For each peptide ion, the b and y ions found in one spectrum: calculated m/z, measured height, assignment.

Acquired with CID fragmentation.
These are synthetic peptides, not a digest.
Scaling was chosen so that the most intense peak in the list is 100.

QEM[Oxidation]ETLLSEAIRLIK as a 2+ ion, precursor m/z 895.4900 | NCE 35
{529.382, 43} = y4
{628.900, 14} = y11++
{642.466, 29} = y5
{693.422, 14} = y12++
{709.353, 57} = b12++
{713.503, 100} = y6
{748.318, 29} = b6
{765.895, 57} = b13++
{766.939, 57} = y13++
{822.437, 43} = b14++
{831.461, 57} = y14++
{842.546, 43} = y7
{861.402, 29} = b7
{929.578, 100} = y8
{1042.662, 71} = y9
{1155.746, 29} = y10
{1256.794, 29} = y11
{1530.783, 14} = b13

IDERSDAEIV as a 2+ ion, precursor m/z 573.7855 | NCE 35
{229.118, 2} = b2
{231.170, 10} = y2
{358.161, 1} = b3
{360.213, 2} = y3
{431.250, 1} = y4
{458.704, 34} = b8++
{459.730, 4} = y8++
{514.262, 6} = b4
{515.246, 100} = b9++
{517.243, 4} = y9++
{546.277, 4} = y5
{716.321, 2} = b6
{787.358, 4} = b7
{916.401, 65} = b8
{918.453, 2} = y8
{1029.485, 10} = b9

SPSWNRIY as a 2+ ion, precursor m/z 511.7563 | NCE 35
{182.081, 41} = y1
{185.092, 37} = b2
{272.124, 12} = b3
{283.158, 1} = y4++
{295.165, 18} = y2
{364.677, 32} = b6++
{376.198, 6} = y5++
{419.714, 56} = y6++
{421.219, 88} = b7++
{451.266, 16} = y3
{458.203, 16} = b4
{468.240, 100} = y7++
{565.309, 82} = y4
{572.246, 5} = b5
{728.347, 30} = b6
{751.389, 52} = y5
{838.421, 84} = y6
{841.432, 78} = b7
{935.473, 2} = y7

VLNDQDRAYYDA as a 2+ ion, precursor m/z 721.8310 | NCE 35
{327.203, 3} = b3
{368.145, 13} = y3
{421.212, 1} = b7++
{442.230, 5} = b4
{531.209, 7} = y4
{538.262, 18} = b9++
{570.288, 7} = b5
{602.246, 3} = y5
{615.755, 7} = y10++
{619.794, 27} = b10++
{672.297, 9} = y11++
{677.307, 100} = b11++
{685.315, 7} = b6
{758.347, 3} = y6
{841.416, 6} = b7
{873.374, 4} = y7
{912.453, 15} = b8
{1001.432, 4} = y8
{1075.517, 50} = b9
{1116.459, 3} = y9
{1230.502, 8} = y10
{1238.580, 15} = b10

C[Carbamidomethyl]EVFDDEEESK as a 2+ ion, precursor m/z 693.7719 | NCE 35
{234.145, 4} = y2
{290.081, 28} = b2
{363.187, 3} = y3
{389.149, 43} = b3
{492.230, 5} = y4
{499.701, 2} = y8++
{536.217, 8} = b4
{549.235, 2} = y9++
{621.273, 12} = y5
{651.244, 11} = b5
{736.300, 16} = y6
{766.271, 5} = b6
{851.326, 40} = y7
{895.314, 2} = b7
{998.395, 100} = y8
{1024.356, 4} = b8
{1097.463, 62} = y9
{1153.399, 5} = b9
{1226.506, 1} = y10
{1240.431, 2} = b10

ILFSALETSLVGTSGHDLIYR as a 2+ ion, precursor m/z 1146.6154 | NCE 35
{338.182, 2} = y2
{451.266, 3} = y3
{532.313, 2} = b5
{564.350, 10} = y4
{609.317, 3} = y11++
{645.397, 4} = b6
{679.377, 6} = y5
{759.899, 1} = y14++
{774.440, 4} = b7
{816.436, 9} = y6
{824.420, 1} = y15++
{864.944, 3} = b17++
{873.458, 16} = y7
{875.487, 6} = b8
{880.963, 5} = y16++
{916.481, 5} = y17++
{960.490, 27} = y8
{962.519, 6} = b9
{978.028, 2} = b19++
{1033.531, 14} = y19++
{1059.560, 4} = b20++
{1061.537, 21} = y9
{1075.603, 5} = b10
{1090.073, 4} = y20++
{1118.559, 100} = y10
{1174.672, 7} = b11
{1217.627, 41} = y11
{1231.693, 3} = b12
{1330.711, 15} = y12
{1332.741, 6} = b13
{1417.743, 19} = y13
{1419.773, 5} = b14
{1476.794, 2} = b15
{1518.791, 19} = y14
{1613.853, 4} = b16
{1647.834, 10} = y15
{1728.880, 4} = b17
{1760.918, 6} = y16
{1831.955, 1} = y17
{1841.964, 3} = b18
{1955.048, 4} = b19

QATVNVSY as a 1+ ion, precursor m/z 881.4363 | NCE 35
{301.151, 9} = b3
{368.182, 4} = y3
{400.219, 22} = b4
{482.225, 17} = y4
{514.262, 22} = b5
{581.293, 13} = y5
{613.330, 91} = b6
{682.341, 100} = y6
{700.362, 65} = b7

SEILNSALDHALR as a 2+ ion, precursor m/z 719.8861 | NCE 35
{217.082, 13} = b2
{288.203, 8} = y2
{330.166, 48} = b3
{359.240, 11} = y3
{362.709, 3} = y6++
{398.227, 5} = y7++
{441.743, 28} = y8++
{443.250, 43} = b4
{496.299, 38} = y4
{498.765, 21} = y9++
{540.770, 15} = b10++
{555.307, 49} = y10++
{557.293, 13} = b5
{576.288, 7} = b11++
{611.326, 59} = y5
{611.849, 39} = y11++
{632.830, 8} = b12++
{644.325, 13} = b6
{676.370, 13} = y12++
{795.447, 3} = y7
{828.446, 7} = b8
{882.479, 54} = y8
{943.473, 5} = b9
{996.522, 100} = y9
{1080.532, 10} = b10
{1109.606, 30} = y10
{1151.569, 8} = b11
{1222.690, 3} = y11
{1264.653, 20} = b12

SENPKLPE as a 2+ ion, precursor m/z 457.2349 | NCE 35
{148.060, 2} = y1
{217.082, 62} = b2
{245.113, 68} = y2
{331.125, 14} = b3
{349.198, 46} = y6++
{358.197, 4} = y3
{383.708, 25} = b7++
{413.719, 9} = y7++
{428.178, 2} = b4
{486.292, 5} = y4
{556.273, 6} = b5
{583.345, 71} = y5
{669.357, 72} = b6
{697.388, 100} = y6

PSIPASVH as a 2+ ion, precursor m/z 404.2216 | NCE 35
{156.077, 8} = y1
{185.092, 14} = b2
{298.176, 26} = b3
{312.179, 3} = y6++
{342.177, 3} = y3
{355.695, 8} = y7++
{395.229, 29} = b4
{413.214, 2} = y4
{510.267, 100} = y5
{623.351, 15} = y6
{652.366, 3} = b7
{710.383, 8} = y7

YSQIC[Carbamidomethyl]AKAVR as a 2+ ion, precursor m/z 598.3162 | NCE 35
{175.119, 9} = y1
{251.103, 1} = b2
{274.187, 9} = y2
{345.224, 33} = y3
{352.697, 4} = y6++
{379.161, 19} = b3
{409.239, 4} = y7++
{473.319, 47} = y4
{492.245, 10} = b4
{511.260, 2} = b9++
{516.785, 56} = y9++
{544.357, 34} = y5
{704.387, 100} = y6
{723.313, 7} = b6
{817.471, 60} = y7
{851.408, 1} = b7
{922.445, 6} = b8
{945.530, 10} = y8
{1021.514, 15} = b9
{1032.562, 4} = y9

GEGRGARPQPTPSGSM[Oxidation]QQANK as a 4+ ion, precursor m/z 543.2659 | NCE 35
{261.156, 15} = y2
{294.659, 3} = y5++
{332.193, 21} = y3
{368.176, 18} = y6++
{369.860, 9} = b11+++
{411.692, 12} = y7++
{431.222, 15} = b13+++
{440.203, 9} = y8++
{455.236, 3} = b9++
{460.251, 21} = y4
{479.239, 12} = b15+++
{528.253, 18} = b6
{532.245, 9} = y10++
{554.286, 18} = b11++
{570.937, 32} = b17+++
{571.949, 12} = y16+++
{588.310, 35} = y5
{613.624, 44} = b18+++
{631.296, 29} = y12++
{637.303, 100} = b19+++
{646.329, 29} = b13++
{675.317, 100} = b20+++
{684.354, 3} = b7
{718.355, 47} = b15++
{735.345, 44} = y6
{791.873, 21} = b16++
{855.902, 3} = b17++